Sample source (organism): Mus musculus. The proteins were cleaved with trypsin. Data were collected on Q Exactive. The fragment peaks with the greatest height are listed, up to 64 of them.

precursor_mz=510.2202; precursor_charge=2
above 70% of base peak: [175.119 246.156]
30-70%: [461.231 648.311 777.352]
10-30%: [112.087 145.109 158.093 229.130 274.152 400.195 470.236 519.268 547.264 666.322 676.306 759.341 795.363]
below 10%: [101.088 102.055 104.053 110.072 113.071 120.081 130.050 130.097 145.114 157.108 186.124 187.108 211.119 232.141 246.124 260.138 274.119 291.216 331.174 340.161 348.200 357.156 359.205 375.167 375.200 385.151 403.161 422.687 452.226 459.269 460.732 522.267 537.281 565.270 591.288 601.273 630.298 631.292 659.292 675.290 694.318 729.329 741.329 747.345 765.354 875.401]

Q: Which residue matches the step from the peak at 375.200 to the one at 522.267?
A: The gap comes to 147.067. The residue that fits is phenylalanine (F), residue mass 147.068.

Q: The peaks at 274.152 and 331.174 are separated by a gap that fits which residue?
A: Spacing 57.022 -> glycine (G), residue mass 57.021.

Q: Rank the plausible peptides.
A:
* (+144.10)-EGS(+79.97)FEAR | 99%

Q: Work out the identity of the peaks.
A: y1 +R (175.119) | y2 +A (246.156) | y3 +E (375.200) | y4 +F (522.267) | b1 +(+144.10)-E (274.152) | b2 +G (331.174) | y1-H2O (157.108) | y1-NH3 (158.093) | y2-NH3 (229.130) | y5-H3PO4 (591.288) | y6-H3PO4 (648.311) | b3-H3PO4 (400.195) | b4-H3PO4 (547.264) | b5-H3PO4 (676.306) | b6-H3PO4 (747.345) | parent-H3PO4 2+ (461.231) | imm. E (102.055) | imm. R-NH3 (112.087) | imm. F (120.081) | cleaved tag (145.109)